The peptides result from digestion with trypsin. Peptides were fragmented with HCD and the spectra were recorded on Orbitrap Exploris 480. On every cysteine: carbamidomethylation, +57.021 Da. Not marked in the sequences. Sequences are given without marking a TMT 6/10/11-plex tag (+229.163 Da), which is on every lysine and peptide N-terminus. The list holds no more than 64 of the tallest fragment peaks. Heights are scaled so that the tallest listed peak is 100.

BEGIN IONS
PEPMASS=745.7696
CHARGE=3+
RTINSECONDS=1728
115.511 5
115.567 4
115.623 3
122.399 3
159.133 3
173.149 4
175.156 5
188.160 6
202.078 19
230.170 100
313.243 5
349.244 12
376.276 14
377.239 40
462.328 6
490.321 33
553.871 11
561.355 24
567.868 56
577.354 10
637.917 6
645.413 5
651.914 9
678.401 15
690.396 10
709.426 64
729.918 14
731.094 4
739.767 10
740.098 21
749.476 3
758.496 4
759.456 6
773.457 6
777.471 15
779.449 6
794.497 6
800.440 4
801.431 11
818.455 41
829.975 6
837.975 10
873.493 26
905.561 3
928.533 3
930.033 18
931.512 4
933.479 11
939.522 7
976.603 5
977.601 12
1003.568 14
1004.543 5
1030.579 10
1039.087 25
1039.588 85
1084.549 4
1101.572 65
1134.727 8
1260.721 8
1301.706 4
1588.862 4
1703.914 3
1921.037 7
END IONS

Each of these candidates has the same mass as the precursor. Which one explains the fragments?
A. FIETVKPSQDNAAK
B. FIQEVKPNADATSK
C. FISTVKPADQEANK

C (FISTVKPADQEANK). The matched b and y ions number 5 for A, 5 for B and 22 for C.

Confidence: 99%
Fragment ions:
* 230.170 = cleaved tag
* 349.244 = a1
* 376.276 = y1
* 377.239 = b1
* 462.328 = a2
* 490.321 = b2
* 561.355 = y3
* 567.868 = b6^2
* 577.354 = b3
* 645.413 = internal-STVK
* 651.914 = b8^2
* 678.401 = b4
* 690.396 = y4
* 709.426 = b9^2
* 729.918 = y9^2
* 739.767 = prec-18^3
* 740.098 = prec-17^3
* 749.476 = a5
* 759.456 = b5-18
* 773.457 = b10^2
* 777.471 = b5
* 779.449 = y10^2
* 800.440 = y5-18
* 801.431 = y5-17
* 818.455 = y5
* 829.975 = y11^2
* 837.975 = b11^2
* 873.493 = b12^2
* 930.033 = y13^2
* 933.479 = y6
* 1084.549 = y8-17
* 1101.572 = y8
* 1134.727 = b6